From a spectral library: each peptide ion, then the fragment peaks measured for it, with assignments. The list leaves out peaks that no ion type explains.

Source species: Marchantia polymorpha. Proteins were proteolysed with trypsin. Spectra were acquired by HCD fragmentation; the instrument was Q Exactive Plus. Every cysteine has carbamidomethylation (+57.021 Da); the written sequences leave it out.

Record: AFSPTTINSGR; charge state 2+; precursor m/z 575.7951
120.081 745 Imm-F
175.119 276 y(1)
185.091 173 int SP
191.117 879 a(2)
207.112 203 int FS-CO
219.112 776 b(2)
235.108 165 int FS
306.144 197 b(3)
423.227 943 y(8)++
433.214 396 y(4)
457.738 522 y(9)-H2O++
466.743 326 y(9)++
546.300 253 y(5)
647.346 565 y(6)
748.392 471 y(7)
845.445 999 y(8)
932.477 695 y(9)
Confidence: 0.99

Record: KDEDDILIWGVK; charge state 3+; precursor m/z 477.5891
129.102 290 y(1)-H2O
130.086 112 y(1)-NH3
147.112 283 y(1)
159.091 223 Imm-W
199.180 194 int IL-CO
227.175 64 int IL
236.631 58 y(4)-NH3++
244.107 203 int WG
244.129 107 b(2)
246.180 123 y(2)
300.170 101 int IW
301.685 64 y(5)++
303.201 445 y(3)
343.174 92 int WGV
357.188 177 int IWG
360.103 58 int DED
373.170 76 b(3)
456.258 67 int IWGV
470.273 81 int LIWG
475.129 78 int DEDD
488.197 196 b(4)
489.280 999 y(4)
585.213 167 b(5)-H2O
586.200 58 b(5)-NH3
602.364 896 y(5)
603.223 943 b(5)
688.311 160 a(6)
698.295 123 b(6)-H2O
715.447 523 y(6)
716.309 704 b(6)
829.390 270 b(7)
Confidence: 0.99